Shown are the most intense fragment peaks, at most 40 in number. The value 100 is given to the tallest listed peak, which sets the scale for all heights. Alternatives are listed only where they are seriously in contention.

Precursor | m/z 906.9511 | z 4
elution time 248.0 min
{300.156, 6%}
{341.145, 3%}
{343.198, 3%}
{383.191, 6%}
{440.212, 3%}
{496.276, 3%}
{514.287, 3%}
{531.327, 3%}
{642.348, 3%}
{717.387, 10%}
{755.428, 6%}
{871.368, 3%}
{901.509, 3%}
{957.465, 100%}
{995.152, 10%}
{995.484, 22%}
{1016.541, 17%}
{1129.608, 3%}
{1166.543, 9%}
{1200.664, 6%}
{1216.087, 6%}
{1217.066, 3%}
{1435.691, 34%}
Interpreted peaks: 300.156 [b3] | 341.145 [int(PGGE)] | 343.198 [int(TLQ)] | 383.191 [b4-H2O] | 440.212 [int(PGGEV)] | 496.276 [b5-H2O] | 514.287 [b5] | 531.327 [y4] | 642.348 [b6] | 717.387 [y6] | 755.428 [b7] | 901.509 [y8] | 957.465 [y27 3+] | 995.152 [y28 3+] | 995.484 [y28 3+ iso1] | 1016.541 [y9] | 1129.608 [y10] | 1166.543 [y21 2+] | 1200.664 [y11] | 1216.087 [y22 2+] | 1435.691 [y27 2+]
Suggested sequence: VEATLQIPGGEVVANAEHEDMYAAIDALADKLDR - high, 90%
Modifications: none
Calculated monoisotopic mass: 3623.7777 Da
Bonds covered: 12 of 33
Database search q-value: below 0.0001
Protein's organism: Pseudomonas putida
Observed mass: 3623.775 Da
Stretches of unproven order: V1-A3, T4-L5, P8-V12, A14-A23, A27-L28, A29-D30, K31-R34

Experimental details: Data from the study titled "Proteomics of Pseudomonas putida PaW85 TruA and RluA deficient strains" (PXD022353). The origin of the sample is Pseudomonas putida KT2440. Sample conditions: strain: PaW85 (KT2440 isogenic); material: whole cells; genotype: rluA deletion; medium: M9 glucose + casamino acids; time: mid-log phase. Cleavage enzyme: trypsin. Which instrument? LTQ Orbitrap XL.